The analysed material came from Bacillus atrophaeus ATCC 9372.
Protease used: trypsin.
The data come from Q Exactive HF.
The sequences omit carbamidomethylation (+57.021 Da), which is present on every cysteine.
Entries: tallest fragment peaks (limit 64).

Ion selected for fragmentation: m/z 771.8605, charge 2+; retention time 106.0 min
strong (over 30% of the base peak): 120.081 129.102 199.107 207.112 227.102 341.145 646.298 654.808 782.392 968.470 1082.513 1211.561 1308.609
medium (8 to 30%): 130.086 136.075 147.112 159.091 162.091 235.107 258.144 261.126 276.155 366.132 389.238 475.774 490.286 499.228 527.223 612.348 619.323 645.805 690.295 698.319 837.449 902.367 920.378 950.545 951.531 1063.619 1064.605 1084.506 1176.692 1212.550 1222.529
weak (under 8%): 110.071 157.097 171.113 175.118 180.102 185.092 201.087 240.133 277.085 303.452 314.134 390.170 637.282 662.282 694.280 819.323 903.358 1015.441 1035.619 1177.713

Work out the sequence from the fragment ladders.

Converting the precursor at m/z 771.8605 (2+) to neutral mass gives 1541.706 Da.

y series (read from the C-terminus; start 19.018, water plus a proton):
y1 147.112: +128.094 = K
y2 276.155: +129.043 = E
y3 389.238: +113.083 = L/I
y4 490.286: +101.048 = T
y5 619.323: +129.037 = E
y6 782.392: +163.069 = Y
y7 968.470: +186.078 = W
y8 1082.513: +114.043 = N
y9 1211.561: +129.048 = E
y10 1308.609: +97.048 = P
Whole peptide (MH+) minus the last y ion: 234.10 = a gap consistent with A + Y, or F + S, or H + P

From these steps alone: {234.10}PENWYETLEK. Mass does not tell L from I, so L stands for either.

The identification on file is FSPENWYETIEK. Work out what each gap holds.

FS accounts for the 234.10 gap (calc. 234.100).
The whole peptide comes to 1541.704 Da, against 1541.706 measured.

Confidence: almost certain, 99%
Assigned peaks:
120.081,immonium F
129.102,y1-H2O
130.086,y1-NH3
136.075,immonium Y
147.112,y1
157.097,int. SP-CO
159.091,immonium W
185.092,int. SP
199.107,int. PE-CO
207.112,a2
227.102,int. PE
235.107,b2
258.144,y2-H2O
276.155,y2
314.134,int. SPE
341.145,int. PEN
389.238,y3
490.286,y4
527.223,int. PENW
619.323,y5
645.805,y10-H2O²⁺
646.298,y10-NH3²⁺
654.808,y10²⁺
698.319,y11²⁺
782.392,y6
819.323,int. PENWYE
968.470,y7
1082.513,y8
1211.561,y9
1308.609,y10